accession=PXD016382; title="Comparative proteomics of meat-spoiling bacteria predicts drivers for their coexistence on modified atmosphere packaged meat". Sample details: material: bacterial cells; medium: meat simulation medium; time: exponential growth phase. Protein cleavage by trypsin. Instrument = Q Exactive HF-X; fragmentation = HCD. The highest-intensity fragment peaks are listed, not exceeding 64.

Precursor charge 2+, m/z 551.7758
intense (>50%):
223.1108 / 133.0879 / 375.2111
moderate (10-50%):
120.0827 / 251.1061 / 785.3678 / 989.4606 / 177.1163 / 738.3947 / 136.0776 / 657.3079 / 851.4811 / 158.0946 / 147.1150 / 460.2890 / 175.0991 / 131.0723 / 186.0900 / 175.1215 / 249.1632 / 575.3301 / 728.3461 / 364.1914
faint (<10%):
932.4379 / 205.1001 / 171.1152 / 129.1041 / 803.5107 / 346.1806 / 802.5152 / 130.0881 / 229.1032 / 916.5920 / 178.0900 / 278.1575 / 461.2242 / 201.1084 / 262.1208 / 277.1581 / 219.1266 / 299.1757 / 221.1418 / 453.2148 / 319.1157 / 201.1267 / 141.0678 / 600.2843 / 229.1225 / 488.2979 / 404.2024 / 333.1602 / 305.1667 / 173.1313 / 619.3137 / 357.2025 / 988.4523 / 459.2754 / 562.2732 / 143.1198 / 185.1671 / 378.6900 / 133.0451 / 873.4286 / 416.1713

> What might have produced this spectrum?
IGFGAGFYDR
Posterior probability: 0.99

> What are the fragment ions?
175.1215 [y1 +R] | 453.2148 [y3 +YD] | 600.2843 [y4 +F] | 657.3079 [y5 +G] | 728.3461 [y6 +A] | 785.3678 [y7 +G] | 932.4379 [y8 +F] | 989.4606 [y9 +G] | 171.1152 [b2 +IG] | 375.2111 [b4 +FG] | 158.0946 [y1-NH3] | 143.1198 [a2] | 186.0900 [int GAG] | 262.1208 [int GFG] | 333.1602 [int GFGA] | 120.0827 [F immonium] | 136.0776 [Y immonium]
Apparently also in the isolation window: SYLYSIPMK, 2+, precursor 551.30. Ions: 147.1150 [y1] | 251.1061 [b2] | 278.1575 [y2] | 364.1914 [b3] | 488.2979 [y4] | 575.3301 [y5] | 738.3947 [y6] | 851.4811 [y7]